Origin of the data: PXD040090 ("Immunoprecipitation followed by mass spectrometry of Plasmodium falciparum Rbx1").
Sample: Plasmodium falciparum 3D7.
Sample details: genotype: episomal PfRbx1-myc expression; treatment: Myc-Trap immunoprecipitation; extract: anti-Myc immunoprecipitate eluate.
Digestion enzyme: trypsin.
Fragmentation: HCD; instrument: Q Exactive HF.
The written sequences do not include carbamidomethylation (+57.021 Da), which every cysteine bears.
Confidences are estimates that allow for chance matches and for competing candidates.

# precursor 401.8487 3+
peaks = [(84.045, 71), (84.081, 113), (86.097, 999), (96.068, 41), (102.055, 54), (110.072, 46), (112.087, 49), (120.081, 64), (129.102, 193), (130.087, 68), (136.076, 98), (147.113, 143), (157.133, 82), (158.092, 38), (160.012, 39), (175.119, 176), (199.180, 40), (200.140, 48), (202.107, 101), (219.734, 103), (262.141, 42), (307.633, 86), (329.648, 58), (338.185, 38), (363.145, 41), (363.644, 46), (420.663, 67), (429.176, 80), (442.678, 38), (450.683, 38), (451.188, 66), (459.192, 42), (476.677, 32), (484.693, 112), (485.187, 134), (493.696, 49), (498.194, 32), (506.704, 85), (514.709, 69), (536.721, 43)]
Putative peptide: SLEESQHMDK (50%) or TTDHENDKDK picked at isotope +1 (20%)
Explained peaks, taking the likeliest candidate:
86.097 → immonium L/I
129.102 → y1-H2O
147.113 → y1
84.081 → immonium K-NH3
429.176 → y7-NH3 2+
84.045 → immonium E-H2O
130.087 → y1-NH3
329.648 → y5 2+
102.055 → immonium E
493.696 → y8-NH3 2+
110.072 → immonium H
262.141 → y2